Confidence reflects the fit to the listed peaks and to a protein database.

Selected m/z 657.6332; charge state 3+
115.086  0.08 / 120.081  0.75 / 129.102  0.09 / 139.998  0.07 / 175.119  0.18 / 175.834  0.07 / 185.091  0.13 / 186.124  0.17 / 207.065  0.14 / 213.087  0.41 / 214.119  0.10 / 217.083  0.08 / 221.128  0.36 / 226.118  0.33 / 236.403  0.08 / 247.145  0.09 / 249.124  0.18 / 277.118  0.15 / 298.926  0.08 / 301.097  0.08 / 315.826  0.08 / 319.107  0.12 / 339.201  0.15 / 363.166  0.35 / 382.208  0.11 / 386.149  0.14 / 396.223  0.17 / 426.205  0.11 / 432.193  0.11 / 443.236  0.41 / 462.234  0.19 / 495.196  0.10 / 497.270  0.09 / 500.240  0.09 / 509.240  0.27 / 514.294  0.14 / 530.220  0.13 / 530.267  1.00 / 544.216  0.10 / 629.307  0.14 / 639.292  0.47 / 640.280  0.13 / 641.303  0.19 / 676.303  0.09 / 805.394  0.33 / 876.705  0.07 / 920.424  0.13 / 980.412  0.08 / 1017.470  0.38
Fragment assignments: 530.267 (y5), 120.081 (F immonium), 443.236 (y4), 213.087 (int. PD), 1017.470 (y9), 221.128 (a2), 363.166 (b3), 805.394 (y7), 509.240 (y9++), 462.234 (b4), 641.303 (y6-NH3), 249.124 (b2), 175.119 (y1), 186.124 (int. NV-CO), 277.118 (int. FE), 185.091 (int. SP), 920.424 (y8), 426.205 (y4-NH3), 214.119 (int. NV), 500.240 (y9-H2O++), 247.145 (int. VF), 217.083 (int. ES)
Match: TFNVFESEPDFQSPNGR
Conf.: confident, 99%
Alternative assignments: -
Error: -1.4 ppm
Cleavages seen: 9 of 16
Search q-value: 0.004

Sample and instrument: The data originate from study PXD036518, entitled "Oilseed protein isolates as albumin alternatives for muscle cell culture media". Sample details: organism: Brassica napus; material: rapeseed protein isolate; extract: alkaline extraction, acid precipitation, soluble at pH 7.2, ultrafiltration 3 kDa. Proteins were subjected to digestion with trypsin. Acquisition details: instrument Orbitrap Exploris 480, fragmentation HCD.